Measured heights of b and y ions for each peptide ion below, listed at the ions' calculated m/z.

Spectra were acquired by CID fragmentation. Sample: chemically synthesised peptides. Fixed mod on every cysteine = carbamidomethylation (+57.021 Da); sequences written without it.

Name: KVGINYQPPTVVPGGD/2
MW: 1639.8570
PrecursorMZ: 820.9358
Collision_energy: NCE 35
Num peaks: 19
345.1405 52 y4
444.2089 13 y5
599.3350 1 b11^2
648.8691 5 b12^2
675.3824 4 b6
697.3956 4 b13^2
725.9062 3 b14^2
741.3777 2 y8
754.4170 4 b15^2
803.4410 39 b7
838.4305 45 y9
900.4938 4 b8
966.4891 3 y10
997.5466 1 b9
1098.5942 2 b10
1129.5524 2 y11
1197.6626 15 b11
1243.5953 2 y12
1296.7311 100 b12